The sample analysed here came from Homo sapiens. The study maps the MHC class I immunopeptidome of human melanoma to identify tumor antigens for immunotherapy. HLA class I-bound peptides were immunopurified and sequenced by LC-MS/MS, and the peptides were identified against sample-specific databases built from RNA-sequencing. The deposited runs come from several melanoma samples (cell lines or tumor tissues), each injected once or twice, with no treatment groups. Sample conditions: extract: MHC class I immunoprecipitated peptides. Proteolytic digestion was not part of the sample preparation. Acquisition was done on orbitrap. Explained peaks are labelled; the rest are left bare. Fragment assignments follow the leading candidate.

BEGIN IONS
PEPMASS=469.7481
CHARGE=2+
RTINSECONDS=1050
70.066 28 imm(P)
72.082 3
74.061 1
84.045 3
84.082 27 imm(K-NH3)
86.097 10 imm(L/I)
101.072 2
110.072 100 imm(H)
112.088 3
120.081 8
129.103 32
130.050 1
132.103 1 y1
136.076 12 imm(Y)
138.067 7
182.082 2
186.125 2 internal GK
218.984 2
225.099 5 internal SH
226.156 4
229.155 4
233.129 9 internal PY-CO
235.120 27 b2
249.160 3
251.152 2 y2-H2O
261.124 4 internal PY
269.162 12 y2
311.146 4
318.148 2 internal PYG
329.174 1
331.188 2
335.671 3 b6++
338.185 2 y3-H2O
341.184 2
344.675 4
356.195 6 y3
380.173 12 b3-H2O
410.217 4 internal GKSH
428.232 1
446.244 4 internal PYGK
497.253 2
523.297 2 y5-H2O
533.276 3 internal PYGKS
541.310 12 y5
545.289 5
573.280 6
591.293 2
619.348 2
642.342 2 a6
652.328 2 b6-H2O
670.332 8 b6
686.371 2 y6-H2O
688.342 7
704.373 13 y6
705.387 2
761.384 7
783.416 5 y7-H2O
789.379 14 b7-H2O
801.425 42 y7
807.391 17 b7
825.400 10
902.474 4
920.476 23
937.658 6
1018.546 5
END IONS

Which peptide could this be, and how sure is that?
1. HPYGKSHL | 99%